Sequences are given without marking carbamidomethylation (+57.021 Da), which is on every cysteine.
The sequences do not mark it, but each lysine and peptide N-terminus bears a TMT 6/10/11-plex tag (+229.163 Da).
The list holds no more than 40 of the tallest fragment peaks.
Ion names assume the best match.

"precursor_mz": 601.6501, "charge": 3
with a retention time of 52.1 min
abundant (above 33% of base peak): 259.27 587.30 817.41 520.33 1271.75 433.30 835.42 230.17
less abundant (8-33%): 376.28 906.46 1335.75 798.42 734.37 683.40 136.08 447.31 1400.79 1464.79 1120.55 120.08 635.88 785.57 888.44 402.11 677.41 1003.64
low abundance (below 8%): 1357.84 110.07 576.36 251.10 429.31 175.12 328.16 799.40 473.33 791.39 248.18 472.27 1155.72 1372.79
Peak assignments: 376.28 y1+, 433.30 y2+, 520.33 y3+, 683.40 y4+, 798.42 y5+, 472.27 b3+, 587.30 b4+, 734.37 b5+, 835.42 b6+, 906.46 b7+, 1120.55 b9+, 817.41 b6-H2O+, 888.44 b7-H2O+, 251.10 int. YS, 120.08 imm. F, 136.08 imm. Y, 230.17 cleaved tag
Assignment: NAGDFTAVDYSGK - 99%
Formula: C74[13C]8H125N17[15N]2O26
Calculated monoisotopic mass: 1801.9252 Da
Mass error: +1.8 ppm
Explained intensity: 57%
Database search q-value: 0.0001
Measured neutral mass: 1801.928 Da
Residues whose order the peaks leave open: N1-G3

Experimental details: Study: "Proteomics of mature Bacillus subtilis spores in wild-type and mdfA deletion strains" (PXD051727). The sample under study is from Bacillus subtilis PY79. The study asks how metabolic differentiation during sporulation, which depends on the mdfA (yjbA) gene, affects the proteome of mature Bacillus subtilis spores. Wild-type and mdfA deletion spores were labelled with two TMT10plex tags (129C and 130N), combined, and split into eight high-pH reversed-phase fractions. Experimental condition: strain: PY79; material: mature spores; extract: high pH reversed-phase peptide fraction; fraction: 3. The digesting enzyme was trypsin. The mass spectrometer was Orbitrap Fusion.